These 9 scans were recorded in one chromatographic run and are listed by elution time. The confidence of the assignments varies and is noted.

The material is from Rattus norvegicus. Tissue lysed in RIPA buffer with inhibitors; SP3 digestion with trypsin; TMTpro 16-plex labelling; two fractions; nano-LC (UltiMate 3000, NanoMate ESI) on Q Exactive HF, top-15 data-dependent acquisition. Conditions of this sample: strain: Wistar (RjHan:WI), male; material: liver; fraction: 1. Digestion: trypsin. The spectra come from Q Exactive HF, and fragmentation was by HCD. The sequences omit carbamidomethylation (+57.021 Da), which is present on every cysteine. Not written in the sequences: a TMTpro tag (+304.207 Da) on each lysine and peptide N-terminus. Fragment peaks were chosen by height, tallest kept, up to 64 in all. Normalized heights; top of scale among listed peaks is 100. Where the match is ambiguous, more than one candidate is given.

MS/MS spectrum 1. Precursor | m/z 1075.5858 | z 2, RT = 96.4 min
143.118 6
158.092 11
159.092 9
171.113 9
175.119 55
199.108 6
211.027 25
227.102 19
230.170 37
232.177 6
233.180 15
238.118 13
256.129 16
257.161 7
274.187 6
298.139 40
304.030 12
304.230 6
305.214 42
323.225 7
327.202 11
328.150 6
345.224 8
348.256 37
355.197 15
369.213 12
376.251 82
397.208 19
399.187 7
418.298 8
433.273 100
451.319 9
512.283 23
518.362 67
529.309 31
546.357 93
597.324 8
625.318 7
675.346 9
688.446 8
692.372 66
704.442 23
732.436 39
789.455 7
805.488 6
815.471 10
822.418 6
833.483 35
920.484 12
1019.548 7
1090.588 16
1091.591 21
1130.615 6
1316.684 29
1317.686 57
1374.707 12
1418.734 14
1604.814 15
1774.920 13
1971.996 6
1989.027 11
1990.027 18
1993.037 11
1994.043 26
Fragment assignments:
internal GL-CO	143.118
y1-NH3	158.092
immonium W	159.092
internal GL	171.113
y1	175.119
internal TP	199.108
internal PE	227.102
internal PSA-H2O	238.118
internal PSA	256.129
y2-NH3	257.161
y2	274.187
internal PEA	298.139
tag ion	305.214
internal TPE	328.150
y3	345.224
a1	348.256
internal PSAV	355.197
b1	376.251
internal PEAV	397.208
internal TPEA	399.187
b2	433.273
y5-NH3	512.283
a3	518.362
y5	529.309
b3	546.357
internal PEAVVE	625.318
y6-NH3	675.346
y6	692.372
a4	704.442
b4	732.436
a5	805.488
b5-H2O	815.471
b5	833.483
y8	920.484
y9	1019.548
y10	1090.588
y10 iso1	1091.591
b8	1130.615
y12	1316.684
y12 iso1	1317.686
Call: AGLWTPEAVVEYPSAVR selected as M+1
ID confidence: confident
Protein match: S-methylmethionine--homocysteine S-methyltransferase BHMT2 (Bhmt2, Q68FT5)

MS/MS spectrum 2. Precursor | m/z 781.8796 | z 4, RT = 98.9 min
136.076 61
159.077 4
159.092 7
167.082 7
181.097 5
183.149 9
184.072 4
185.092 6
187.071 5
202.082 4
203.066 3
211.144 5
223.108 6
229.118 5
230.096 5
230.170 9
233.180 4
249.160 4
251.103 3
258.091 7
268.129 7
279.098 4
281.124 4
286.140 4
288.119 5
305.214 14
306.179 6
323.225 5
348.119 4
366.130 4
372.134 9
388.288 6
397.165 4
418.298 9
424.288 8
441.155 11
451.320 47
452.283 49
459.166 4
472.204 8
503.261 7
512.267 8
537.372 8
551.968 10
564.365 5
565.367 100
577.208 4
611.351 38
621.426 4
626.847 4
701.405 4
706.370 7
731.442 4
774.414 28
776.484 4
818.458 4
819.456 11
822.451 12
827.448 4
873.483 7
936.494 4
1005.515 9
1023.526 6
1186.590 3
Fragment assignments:
immonium Y	136.076
internal TG	159.077
internal PS-H2O	167.082
internal LP-CO	183.149
internal NS-H2O	184.072
internal PS	185.092
internal GE	187.071
internal NS	202.082
internal DS	203.066
internal LP	211.144
internal SY-CO	223.108
internal ID	229.118
internal PC-CO	230.096
internal SY	251.103
internal PC	258.091
internal PST-H2O	268.129
internal YD	279.098
internal PST	286.140
internal TGE	288.119
tag ion	305.214
y2^2	306.179
internal DSY-H2O	348.119
internal DSY	366.130
internal PCN	372.134
a1	424.288
y1	451.320
b1	452.283
internal PCNS	459.166
internal PSTGE	472.204
a2	537.372
b2	565.367
y2	611.351
y3	774.414
b4	822.451
y4	873.483
b5	936.494
b6-H2O	1005.515
b6	1023.526
b7	1186.590
Call: FLPCNSYIDSYDPSTGEVYCK selected as M+1
ID confidence: confident

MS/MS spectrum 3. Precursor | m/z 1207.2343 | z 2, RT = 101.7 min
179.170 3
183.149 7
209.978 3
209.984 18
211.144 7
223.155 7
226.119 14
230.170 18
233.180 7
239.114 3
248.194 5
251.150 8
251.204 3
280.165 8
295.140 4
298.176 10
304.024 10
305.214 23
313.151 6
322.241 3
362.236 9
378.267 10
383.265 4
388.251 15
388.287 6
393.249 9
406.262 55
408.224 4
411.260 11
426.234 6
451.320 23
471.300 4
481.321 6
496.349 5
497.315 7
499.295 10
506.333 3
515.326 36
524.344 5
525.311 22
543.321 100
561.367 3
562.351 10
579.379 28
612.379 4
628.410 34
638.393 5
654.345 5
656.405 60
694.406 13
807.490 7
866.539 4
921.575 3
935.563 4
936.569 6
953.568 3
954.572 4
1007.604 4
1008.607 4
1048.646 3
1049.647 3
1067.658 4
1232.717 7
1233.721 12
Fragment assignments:
internal LP-CO	183.149
internal LP	211.144
internal HL-CO	223.155
internal PQ	226.119
internal HL	251.150
internal PLS-H2O	280.165
internal PQS-H2O	295.140
internal PLS	298.176
tag ion	305.214
internal PQS	313.151
a1	378.267
b1	406.262
internal LPLS	411.260
internal LPQS	426.234
y1	451.320
a2	515.326
internal PLSLL	524.344
b2-H2O	525.311
b2	543.321
y2-H2O	561.367
y2-NH3	562.351
y2	579.379
a3	628.410
b3-H2O	638.393
internal PQSLLD	654.345
b3	656.405
y3	694.406
y4	807.490
b5	866.539
b6-H2O	935.563
b6-H2O iso1	936.569
b6	953.568
b6 iso1	954.572
y6	1007.604
y6 iso1	1008.607
b7-H2O	1048.646
b7-H2O iso1	1049.647
y8	1232.717
y8 iso1	1233.721
Call: THLPLSLLPQSLLDQK selected as M+2
ID confidence: confident
Protein match: Sulfotransferase 1A1 (Sult1a1, P17988)

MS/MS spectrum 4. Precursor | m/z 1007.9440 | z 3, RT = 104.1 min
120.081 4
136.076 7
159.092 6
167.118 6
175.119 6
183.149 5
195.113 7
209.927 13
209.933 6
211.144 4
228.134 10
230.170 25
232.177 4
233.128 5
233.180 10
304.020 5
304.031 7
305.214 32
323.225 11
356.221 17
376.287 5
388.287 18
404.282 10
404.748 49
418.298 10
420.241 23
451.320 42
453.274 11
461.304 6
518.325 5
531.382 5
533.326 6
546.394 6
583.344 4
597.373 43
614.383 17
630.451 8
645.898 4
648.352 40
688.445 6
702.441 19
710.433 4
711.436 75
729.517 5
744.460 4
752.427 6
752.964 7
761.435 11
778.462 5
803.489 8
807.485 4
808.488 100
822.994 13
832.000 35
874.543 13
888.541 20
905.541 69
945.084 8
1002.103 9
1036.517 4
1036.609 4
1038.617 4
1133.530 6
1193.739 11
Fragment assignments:
immonium Y	136.076
internal PP-CO	167.118
internal PI-CO	183.149
internal PP	195.113
internal PI	211.144
internal IN	228.134
tag ion	305.214
y3^2	356.221
y4^2	404.748
b1	420.241
y1	451.320
y5^2	453.274
b2	533.326
internal IK	546.394
internal PITTGI	583.344
b5^2	597.373
y2	614.383
b6^2	645.898
b3	648.352
b7^2	702.441
y3	711.436
b8^2	752.964
b4	761.435
b9^2	803.489
y4	808.488
b10-H2O^2	822.994
b10^2	832.000
b11^2	888.541
y5	905.541
b12^2	945.084
b13^2	1002.103
b5	1193.739
Call: DLDIKPITTGIINLPPPYK selected as M+1
ID confidence: fairly confident

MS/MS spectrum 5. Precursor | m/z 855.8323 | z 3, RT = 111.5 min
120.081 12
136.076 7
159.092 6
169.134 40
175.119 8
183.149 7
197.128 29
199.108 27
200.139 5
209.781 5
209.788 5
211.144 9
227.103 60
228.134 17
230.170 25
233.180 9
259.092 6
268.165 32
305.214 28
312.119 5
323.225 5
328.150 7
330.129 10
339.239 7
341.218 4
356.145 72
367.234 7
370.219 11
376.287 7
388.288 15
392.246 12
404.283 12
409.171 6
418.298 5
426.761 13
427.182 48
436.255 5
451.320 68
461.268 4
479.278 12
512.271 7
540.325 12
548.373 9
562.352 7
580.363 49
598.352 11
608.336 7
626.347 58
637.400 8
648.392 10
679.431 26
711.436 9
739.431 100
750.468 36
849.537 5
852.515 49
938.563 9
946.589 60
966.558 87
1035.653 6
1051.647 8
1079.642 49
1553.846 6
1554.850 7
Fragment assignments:
immonium F	120.081
internal PV-CO	169.134
internal LP-CO	183.149
internal PV	197.128
internal PE-CO	199.108
internal LN-CO	200.139
internal LP	211.144
internal PE	227.103
internal LN	228.134
internal EE	259.092
internal PVA	268.165
tag ion	305.214
internal EEA-H2O	312.119
internal EEA	330.129
internal LLN	341.218
internal PEE	356.145
internal PVAV	367.234
b1	392.246
internal PEEA	427.182
y1	451.320
b2-H2O	461.268
b2	479.278
y2-H2O	562.352
y2	580.363
a3	598.352
b3-H2O	608.336
b3	626.347
y3	679.431
a4	711.436
b4	739.431
y4	750.468
y5	849.537
b5	852.515
a6	938.563
y6	946.589
b6	966.558
a7	1051.647
b7	1079.642
Call: SSFLLNLPEEAIPVAVEK selected as M+1
ID confidence: confident

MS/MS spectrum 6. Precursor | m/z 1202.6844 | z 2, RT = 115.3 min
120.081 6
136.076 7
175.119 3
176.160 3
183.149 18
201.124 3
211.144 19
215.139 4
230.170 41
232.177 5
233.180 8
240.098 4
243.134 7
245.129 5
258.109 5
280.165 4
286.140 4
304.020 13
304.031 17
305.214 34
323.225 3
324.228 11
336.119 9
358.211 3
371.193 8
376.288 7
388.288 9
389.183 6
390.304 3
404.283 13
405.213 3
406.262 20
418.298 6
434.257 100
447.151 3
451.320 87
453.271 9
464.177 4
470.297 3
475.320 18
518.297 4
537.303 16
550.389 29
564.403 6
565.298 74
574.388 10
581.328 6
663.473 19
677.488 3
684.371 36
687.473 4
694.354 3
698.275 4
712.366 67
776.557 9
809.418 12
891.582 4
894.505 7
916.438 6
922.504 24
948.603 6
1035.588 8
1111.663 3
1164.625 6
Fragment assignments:
immonium F	120.081
immonium Y	136.076
internal PI-CO	183.149
internal PI	211.144
internal IE-CO	215.139
internal EQ-H2O	240.098
internal IE	243.134
internal FP	245.129
internal EQ	258.109
internal GDI	286.140
tag ion	305.214
internal PII	324.228
internal YGD	336.119
internal FPI	358.211
internal IEQ	371.193
a1	406.262
b1	434.257
y1	451.320
internal PIIE	453.271
internal QYGD	464.177
a2	537.303
y2	550.389
b2	565.298
internal PIIEQ	581.328
y3	663.473
a3	684.371
b3-H2O	694.354
b3	712.366
y4	776.557
b4	809.418
y5	891.582
a5	894.505
b5	922.504
y6	948.603
b6	1035.588
y7	1111.663
b7	1164.625
Call: EMFPIIEQYGDILVK selected as M+1
ID confidence: confident

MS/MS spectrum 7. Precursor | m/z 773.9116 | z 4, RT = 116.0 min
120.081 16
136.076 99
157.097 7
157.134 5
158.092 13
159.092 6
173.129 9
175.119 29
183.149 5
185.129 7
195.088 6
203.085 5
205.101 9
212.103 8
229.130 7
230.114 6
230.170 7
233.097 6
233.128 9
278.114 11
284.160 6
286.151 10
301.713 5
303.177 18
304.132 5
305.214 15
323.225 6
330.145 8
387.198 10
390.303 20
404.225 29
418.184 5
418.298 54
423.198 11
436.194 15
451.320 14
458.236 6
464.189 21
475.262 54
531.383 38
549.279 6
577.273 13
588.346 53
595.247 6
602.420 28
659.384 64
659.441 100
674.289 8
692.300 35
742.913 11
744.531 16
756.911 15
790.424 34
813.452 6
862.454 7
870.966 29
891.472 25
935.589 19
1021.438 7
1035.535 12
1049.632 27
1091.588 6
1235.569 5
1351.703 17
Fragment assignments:
immonium Y	136.076
internal LA-CO	157.134
y1-NH3	158.092
y1	175.119
internal LA	185.129
internal GH	195.088
internal MA	203.085
internal TM-CO	205.101
internal NP	212.103
y2-NH3	229.130
internal ATG	230.114
internal TM	233.097
internal YN	278.114
y3-NH3	286.151
y3	303.177
internal TMA	304.132
tag ion	305.214
y4-NH3	387.198
a1	390.303
y4	404.225
b1	418.298
internal DGHI	423.198
y5-NH3	458.236
internal PGDGH	464.189
y5	475.262
b2	531.383
internal PGDGHI	577.273
y6	588.346
b3	602.420
y7	659.384
b4	659.441
b12^2	756.911
y8	790.424
b13^2	813.452
b14-NH3^2	862.454
b14^2	870.966
y9	891.472
b6	935.589
b17-H2O^2	1035.535
b7	1049.632
y11	1091.588
y13	1351.703
Call: ILAGLYNPGDGHIDPYSLTMALATGAR selected as M+1
ID confidence: confident
Protein match: Dimethylglycine dehydrogenase, mitochondrial (Dmgdh, Q63342)

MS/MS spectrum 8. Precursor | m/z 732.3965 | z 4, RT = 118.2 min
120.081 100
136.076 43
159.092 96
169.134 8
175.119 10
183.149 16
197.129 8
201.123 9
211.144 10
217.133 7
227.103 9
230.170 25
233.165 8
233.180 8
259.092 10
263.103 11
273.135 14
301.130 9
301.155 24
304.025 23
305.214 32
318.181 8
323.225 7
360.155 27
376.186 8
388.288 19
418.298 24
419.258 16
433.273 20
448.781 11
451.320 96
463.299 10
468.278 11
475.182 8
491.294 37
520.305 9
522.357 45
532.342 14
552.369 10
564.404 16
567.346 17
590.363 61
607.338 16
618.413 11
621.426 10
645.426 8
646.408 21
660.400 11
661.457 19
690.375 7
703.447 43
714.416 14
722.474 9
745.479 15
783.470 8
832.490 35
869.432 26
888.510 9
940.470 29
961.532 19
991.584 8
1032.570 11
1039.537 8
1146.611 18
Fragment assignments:
immonium F	120.081
tag ion	305.214
internal AVF	318.181
internal DPF	360.155
internal FLD	376.186
b1	433.273
y1	451.320
internal DPFD	475.182
b2	520.305
y2	522.357
b3	607.338
y3	621.426
y4	722.474
b5	869.432
b6	940.470
b7	1039.537
Call: QSSFDAVFLDPFDVCGLTVAK selected as M+2
ID confidence: fairly confident

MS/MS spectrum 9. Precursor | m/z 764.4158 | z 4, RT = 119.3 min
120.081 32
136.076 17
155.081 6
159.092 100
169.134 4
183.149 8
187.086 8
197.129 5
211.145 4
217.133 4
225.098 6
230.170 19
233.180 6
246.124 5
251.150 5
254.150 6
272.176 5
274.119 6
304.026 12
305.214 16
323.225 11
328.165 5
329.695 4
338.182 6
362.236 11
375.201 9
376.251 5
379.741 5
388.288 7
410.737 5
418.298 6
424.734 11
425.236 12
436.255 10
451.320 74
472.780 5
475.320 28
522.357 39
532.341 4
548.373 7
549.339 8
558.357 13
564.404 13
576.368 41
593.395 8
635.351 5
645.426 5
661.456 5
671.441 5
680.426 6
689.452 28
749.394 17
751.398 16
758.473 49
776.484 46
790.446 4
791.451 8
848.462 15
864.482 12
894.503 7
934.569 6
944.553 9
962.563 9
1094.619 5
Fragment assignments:
immonium W	159.092
internal HS	225.098
internal SW-CO	246.124
internal LH	251.150
internal SW	274.119
tag ion	305.214
internal LHS	338.182
b1	362.236
y1	451.320
b2	475.320
y2	522.357
a3	548.373
b3-H2O	558.357
b3	576.368
y3	593.395
a4	661.456
b4-H2O	671.441
y4	680.426
b4	689.452
b5-H2O	758.473
b5	776.484
y6-CH4SO	894.503
a6	934.569
b6-H2O	944.553
b6	962.563
y8-CH4SO	1094.619
Call: GLTLSWIGDGNNILHSIMM[Oxidation]SAAK selected as M+1
ID confidence: tentative
Could also be: GLTLSWIGDGNNILHSIM[Oxidation]MSAAK selected as M+1 (doubtful)
The site of the modification is ambiguous.
Protein match: Ornithine transcarbamylase, mitochondrial (Otc, P00481)